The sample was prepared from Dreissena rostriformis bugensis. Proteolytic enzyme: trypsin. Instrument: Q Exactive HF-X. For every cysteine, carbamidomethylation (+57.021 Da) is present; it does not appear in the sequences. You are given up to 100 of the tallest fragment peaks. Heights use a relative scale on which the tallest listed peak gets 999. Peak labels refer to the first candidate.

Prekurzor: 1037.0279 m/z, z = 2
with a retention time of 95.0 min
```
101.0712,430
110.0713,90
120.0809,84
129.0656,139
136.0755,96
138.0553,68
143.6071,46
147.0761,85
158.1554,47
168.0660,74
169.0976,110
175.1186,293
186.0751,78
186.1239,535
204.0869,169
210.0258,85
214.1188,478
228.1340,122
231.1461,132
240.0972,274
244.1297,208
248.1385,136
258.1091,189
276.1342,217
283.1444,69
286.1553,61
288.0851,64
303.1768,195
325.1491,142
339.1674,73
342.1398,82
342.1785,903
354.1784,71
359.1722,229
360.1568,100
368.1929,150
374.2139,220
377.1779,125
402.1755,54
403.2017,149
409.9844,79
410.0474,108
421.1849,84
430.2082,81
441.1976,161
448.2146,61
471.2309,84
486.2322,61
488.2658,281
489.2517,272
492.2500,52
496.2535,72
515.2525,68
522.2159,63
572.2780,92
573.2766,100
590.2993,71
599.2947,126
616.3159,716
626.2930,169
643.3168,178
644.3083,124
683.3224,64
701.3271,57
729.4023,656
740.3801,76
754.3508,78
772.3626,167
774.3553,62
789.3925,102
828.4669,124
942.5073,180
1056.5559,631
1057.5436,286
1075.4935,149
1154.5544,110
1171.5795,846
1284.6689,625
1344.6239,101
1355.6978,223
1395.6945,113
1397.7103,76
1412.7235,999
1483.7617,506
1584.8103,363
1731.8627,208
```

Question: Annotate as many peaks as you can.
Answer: immonium Q = 101.0712 | immonium F = 120.0809 | internal-AG = 129.0656 | y1 = 175.1186 | a2 = 186.1239 | b2 = 214.1188 | internal-VQ = 228.1340 | internal-QF-CO = 248.1385 | internal-QF = 276.1342 | y2-NH3 = 286.1553 | y2 = 303.1768 | b3-NH3 = 325.1491 | b3 = 342.1785 | y3 = 374.2139 | b4-H2O = 471.2309 | y4 = 488.2658 | b4 = 489.2517 | b5-H2O = 572.2780 | b5-NH3 = 573.2766 | b5 = 590.2993 | y5-NH3 = 599.2947 | y5 = 616.3159 | b6-H2O = 643.3168 | b6-NH3 = 644.3083 | b7-NH3 = 701.3271 | y6 = 729.4023 | b8-NH3 = 772.3626 | b8 = 789.3925 | y7 = 828.4669 | y8 = 942.5073 | y9 = 1056.5559 | y10-NH3 = 1154.5544 | y10 = 1171.5795 | y11 = 1284.6689 | y12 = 1355.6978 | y13-NH3 = 1395.6945 | y13 = 1412.7235 | y14 = 1483.7617 | y15 = 1584.8103 | y16 = 1731.8627

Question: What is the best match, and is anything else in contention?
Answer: NVQFTAGAIDNNVIQNAQR [0.99]